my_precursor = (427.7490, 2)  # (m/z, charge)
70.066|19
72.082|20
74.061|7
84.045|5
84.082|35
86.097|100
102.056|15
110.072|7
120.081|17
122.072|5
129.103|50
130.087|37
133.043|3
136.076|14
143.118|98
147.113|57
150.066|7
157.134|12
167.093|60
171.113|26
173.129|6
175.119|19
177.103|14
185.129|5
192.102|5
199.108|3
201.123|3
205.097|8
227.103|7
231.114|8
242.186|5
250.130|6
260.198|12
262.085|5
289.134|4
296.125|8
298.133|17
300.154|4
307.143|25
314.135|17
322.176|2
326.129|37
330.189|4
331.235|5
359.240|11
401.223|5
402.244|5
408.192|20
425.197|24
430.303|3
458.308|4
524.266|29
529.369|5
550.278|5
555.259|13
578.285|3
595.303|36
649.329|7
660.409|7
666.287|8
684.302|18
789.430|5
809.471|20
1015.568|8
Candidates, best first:
1. H[Carbamidomethyl]MVVALK (50%)
2. [Carbamidomethyl]-HMVVALK (40%)
These differ only in where the modification sits.
From protein: Biotin carboxylase (SMACR_09567, A0A8S8ZG96)
Protein positions: 514-520
Protein's organism: Sordaria macrospora
Precursor neutral mass: 853.483 Da
Explained peaks (best match): 72.082 = imm V, 84.082 = imm K-NH3, 86.097 = imm L/I, 110.072 = imm H, 129.103 = y1-H2O, 130.087 = y1-NH3, 143.118 = int. VA-CO, 147.113 = y1, 157.134 = int. AL-CO, 167.093 = a1, 171.113 = int. VA, 185.129 = int. AL, 231.114 = int. MV, 242.186 = y2-H2O, 260.198 = y2, 298.133 = a2, 326.129 = b2, 331.235 = y3, 401.223 = int. MVVA, 425.197 = b3, 430.303 = y4, 524.266 = b4, 529.369 = y5, 595.303 = b5, 660.409 = y6

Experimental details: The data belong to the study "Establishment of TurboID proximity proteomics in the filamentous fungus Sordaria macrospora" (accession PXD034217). This sample is of Sordaria macrospora origin. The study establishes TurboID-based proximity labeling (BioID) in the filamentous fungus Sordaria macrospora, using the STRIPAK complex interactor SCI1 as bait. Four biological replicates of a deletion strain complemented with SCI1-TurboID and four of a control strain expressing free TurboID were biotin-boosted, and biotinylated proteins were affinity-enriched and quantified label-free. Protease used: trypsin. Instrument: Q Exactive HF. Multiply charged fragments may be listed at their singly charged m/z, since the data were charge-deconvoluted.